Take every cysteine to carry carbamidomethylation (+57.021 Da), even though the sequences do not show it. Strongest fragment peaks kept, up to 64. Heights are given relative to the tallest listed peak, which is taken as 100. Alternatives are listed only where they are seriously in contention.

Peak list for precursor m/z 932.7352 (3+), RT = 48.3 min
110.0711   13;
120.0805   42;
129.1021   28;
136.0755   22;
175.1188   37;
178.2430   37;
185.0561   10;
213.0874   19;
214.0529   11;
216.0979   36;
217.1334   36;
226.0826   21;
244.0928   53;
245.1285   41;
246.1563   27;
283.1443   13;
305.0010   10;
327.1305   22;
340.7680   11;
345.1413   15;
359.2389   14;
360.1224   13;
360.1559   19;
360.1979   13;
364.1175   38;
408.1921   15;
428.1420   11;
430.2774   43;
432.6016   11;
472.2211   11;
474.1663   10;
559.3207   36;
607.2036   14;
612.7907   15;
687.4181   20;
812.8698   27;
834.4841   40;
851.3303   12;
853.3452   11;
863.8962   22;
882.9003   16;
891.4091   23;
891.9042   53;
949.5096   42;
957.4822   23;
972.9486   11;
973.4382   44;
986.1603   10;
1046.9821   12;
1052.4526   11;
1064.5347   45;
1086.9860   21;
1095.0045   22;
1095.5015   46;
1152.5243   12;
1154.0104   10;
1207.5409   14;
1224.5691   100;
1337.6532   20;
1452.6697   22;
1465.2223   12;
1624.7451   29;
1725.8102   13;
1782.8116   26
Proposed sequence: NETM[Oxidation]DPFYGTGDDICDDFKEALAR
Est. probability: 90%
Alternative assignments: none
PTMs: oxidation on M4
Molecular formula: C118H174N30O45S2
Bond coverage: 19 of 23
Precursor neutral mass: 2795.184 Da
Stretches of unproven order: N1-E2, M4-D5, G9-T10, G11-D12
Labelled peaks:
mz,ion
120.0805,imm. F
136.0755,imm. Y
175.1188,y1
213.0874,int DP
216.0979,a2
217.1334,int PF-CO
226.0826,b2-H2O
244.0928,b2
245.1285,int PF
246.1563,y2
327.1305,b3-H2O
345.1413,b3
359.2389,y3
360.1224,int M[Oxidation]DP
360.1559,int DPF
364.1175,int TM[Oxidation]D
408.1921,int PFY
430.2774,y4
474.1663,b4-H2O
559.3207,y5
607.2036,b5
612.7907,y10 2+
687.4181,y6
812.8698,y14 2+
834.4841,y7
851.3303,b7
882.9003,y16-H2O 2+
891.9042,y16 2+
949.5096,y8
973.4382,y17 2+
1046.9821,y18 2+
1064.5347,y9
1086.9860,y19-NH3 2+
1095.5015,y19 2+
1207.5409,y10-NH3
1224.5691,y10
1337.6532,y11
1452.6697,y12
1624.7451,y14
1782.8116,y16

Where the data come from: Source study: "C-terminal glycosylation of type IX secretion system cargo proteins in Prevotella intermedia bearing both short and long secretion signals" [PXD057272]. Sample source (organism): Prevotella intermedia ATCC 25611 = DSM 20706. Experimental condition: strain: ATCC 25611; medium: brain-heart infusion and tryptic soy broth with hemin, vitamin K and cysteine; time: 24 h growth. Digestion: trypsin. Instrument of acquisition: Orbitrap Fusion Lumos.